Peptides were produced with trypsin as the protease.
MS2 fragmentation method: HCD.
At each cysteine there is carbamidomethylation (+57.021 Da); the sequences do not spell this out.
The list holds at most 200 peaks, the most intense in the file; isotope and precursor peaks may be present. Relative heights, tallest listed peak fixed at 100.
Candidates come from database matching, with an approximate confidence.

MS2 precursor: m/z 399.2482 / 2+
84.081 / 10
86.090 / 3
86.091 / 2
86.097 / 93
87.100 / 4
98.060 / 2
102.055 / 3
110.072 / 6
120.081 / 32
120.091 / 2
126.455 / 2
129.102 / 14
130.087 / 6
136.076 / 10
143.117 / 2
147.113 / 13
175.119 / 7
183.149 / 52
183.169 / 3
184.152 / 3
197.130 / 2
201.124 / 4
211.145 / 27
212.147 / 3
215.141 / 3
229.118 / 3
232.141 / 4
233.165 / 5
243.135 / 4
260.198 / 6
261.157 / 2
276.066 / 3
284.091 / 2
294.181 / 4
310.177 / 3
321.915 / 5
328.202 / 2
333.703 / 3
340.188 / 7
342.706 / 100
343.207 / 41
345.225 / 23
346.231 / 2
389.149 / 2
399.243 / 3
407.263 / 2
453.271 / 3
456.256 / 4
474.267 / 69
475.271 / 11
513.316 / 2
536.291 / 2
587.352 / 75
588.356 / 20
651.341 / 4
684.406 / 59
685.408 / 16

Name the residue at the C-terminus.
R (arginine).

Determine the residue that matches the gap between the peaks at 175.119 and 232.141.
It works out to 57.022, which fits glycine (G) (residue mass 57.021).

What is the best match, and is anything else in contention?
IPLEIGR (confidence 0.99)

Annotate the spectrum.
86.10 is L/I immonium, 87.10 is L/I immonium M+1, 102.06 is E immonium, 175.12 is y1, 183.15 is a2, 184.15 is a2 M+1, 211.15 is b2, 212.15 is b2 M+1, 215.14 is int. LE-CO, 232.14 is y2, 243.14 is int. LE, 294.18 is y5(2+), 328.20 is y3-NH3, 333.70 is y6-H2O(2+), 340.19 is int. PLE, 342.71 is y6(2+), 343.21 is y6(2+) M+1, 345.23 is y3, 346.23 is y3 M+1, 453.27 is b4, 456.26 is y4-H2O, 474.27 is y4, 475.27 is y4 M+1, 587.35 is y5, 588.36 is y5 M+1, 684.41 is y6, 685.41 is y6 M+1

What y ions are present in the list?
y1, y2, y3, y4, y5 and y6.

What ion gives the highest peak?
The peak at m/z 342.706 belongs to y6(2+), i.e. the last 6 residues (PLEIGR), charge 2+.

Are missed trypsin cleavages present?
No missed sites.